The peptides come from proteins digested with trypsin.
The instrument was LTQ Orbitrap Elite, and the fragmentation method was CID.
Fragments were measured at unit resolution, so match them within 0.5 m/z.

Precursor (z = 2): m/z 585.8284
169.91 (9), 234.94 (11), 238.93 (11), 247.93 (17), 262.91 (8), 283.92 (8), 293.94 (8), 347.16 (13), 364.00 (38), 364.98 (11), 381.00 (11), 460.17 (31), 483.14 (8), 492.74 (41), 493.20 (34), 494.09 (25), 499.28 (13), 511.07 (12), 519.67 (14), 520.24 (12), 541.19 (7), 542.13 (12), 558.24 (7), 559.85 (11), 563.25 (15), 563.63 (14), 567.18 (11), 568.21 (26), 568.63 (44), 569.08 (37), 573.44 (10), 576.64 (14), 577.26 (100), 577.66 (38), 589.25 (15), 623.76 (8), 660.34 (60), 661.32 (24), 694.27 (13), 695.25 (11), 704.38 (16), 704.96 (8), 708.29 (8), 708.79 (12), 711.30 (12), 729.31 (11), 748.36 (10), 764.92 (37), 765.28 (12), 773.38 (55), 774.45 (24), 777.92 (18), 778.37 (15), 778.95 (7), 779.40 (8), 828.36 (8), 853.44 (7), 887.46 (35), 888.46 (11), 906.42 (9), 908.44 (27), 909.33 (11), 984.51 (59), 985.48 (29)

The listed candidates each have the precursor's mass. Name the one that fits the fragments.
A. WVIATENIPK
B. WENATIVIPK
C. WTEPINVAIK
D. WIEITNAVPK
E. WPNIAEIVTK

E

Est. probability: 99%
Matched peaks:
y2 247.93
y3 347.16
y4 460.17
y5 589.25
y6 660.34
y7 773.38
y8 887.46
y9 984.51
y9²⁺ 492.74
b2 283.92
b4 511.07
b6 711.30
b3-NH3 381.00
b6-NH3 694.27
b8-NH3 906.42
a4 483.14
prec-H2O²⁺ 576.64
y6+i 661.32
y7+i 774.45
y8+i 888.46
y9+i 985.48